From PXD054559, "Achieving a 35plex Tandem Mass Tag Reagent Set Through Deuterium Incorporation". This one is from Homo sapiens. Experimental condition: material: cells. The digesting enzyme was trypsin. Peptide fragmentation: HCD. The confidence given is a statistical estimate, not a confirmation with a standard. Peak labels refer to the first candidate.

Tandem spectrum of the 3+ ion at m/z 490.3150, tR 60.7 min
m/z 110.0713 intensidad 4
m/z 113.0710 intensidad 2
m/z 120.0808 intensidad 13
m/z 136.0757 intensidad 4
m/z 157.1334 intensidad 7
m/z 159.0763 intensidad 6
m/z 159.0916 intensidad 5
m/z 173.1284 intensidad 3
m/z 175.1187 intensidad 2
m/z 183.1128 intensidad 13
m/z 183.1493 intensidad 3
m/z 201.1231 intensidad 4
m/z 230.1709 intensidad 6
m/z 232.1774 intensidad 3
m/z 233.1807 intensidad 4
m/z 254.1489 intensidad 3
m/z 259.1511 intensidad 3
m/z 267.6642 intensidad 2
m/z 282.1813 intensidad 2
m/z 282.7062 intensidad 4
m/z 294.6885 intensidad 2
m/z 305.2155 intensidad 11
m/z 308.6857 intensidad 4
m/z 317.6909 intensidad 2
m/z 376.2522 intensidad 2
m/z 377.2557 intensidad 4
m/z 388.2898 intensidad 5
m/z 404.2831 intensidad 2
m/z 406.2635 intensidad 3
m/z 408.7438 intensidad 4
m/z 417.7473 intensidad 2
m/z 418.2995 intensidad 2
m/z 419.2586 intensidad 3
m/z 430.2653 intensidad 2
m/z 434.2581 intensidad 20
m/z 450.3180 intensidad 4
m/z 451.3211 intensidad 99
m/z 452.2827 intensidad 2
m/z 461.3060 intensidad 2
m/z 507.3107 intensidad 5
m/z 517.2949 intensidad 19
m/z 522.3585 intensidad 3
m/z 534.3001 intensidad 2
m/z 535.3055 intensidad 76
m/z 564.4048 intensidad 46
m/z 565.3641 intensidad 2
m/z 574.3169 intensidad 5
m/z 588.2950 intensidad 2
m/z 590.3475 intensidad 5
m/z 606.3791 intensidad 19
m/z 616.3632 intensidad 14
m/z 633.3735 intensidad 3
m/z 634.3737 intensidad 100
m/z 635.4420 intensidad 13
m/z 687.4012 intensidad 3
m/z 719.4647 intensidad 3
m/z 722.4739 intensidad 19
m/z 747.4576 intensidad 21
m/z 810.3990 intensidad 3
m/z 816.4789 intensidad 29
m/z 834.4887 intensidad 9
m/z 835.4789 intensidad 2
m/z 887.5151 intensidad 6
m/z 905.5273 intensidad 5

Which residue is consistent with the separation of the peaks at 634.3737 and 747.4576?
A gap of 113.0839 fits leucine or isoleucine (L/I), residue mass 113.0841.

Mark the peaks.
451.3211: y(1) +K[+304.2071] | 564.4048: y(2) +L | 282.7062: y(2)++ | 635.4420: y(3) +A | 722.4739: y(4) +S | 434.2581: b(1) +[+304.2071]-E | 535.3055: b(2) +T | 634.3737: b(3) +V | 747.4576: b(4) +L | 834.4887: b(5) +S | 905.5273: b(6) +A | 517.2949: b(2)-H2O | 616.3632: b(3)-H2O | 816.4789: b(5)-H2O | 887.5151: b(6)-H2O | 406.2635: a(1) | 507.3107: a(2) | 606.3791: a(3) | 719.4647: a(4) | 159.0763: int. SA | 173.1284: int. TV-CO | 183.1128: int. TV-H2O | 201.1231: int. TV | 305.2155: whole tag

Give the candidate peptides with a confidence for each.
1. [+304.2071]-ETVLSALK[+304.2071]: confident, 99%

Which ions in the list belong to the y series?
y1, y2, y3 and y4.

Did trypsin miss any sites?
No missed cleavages.

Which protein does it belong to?
Nuclear envelope pore membrane protein POM 121 (POM121, Q96HA1), residues 310 to 317 (shared; other genes: 2).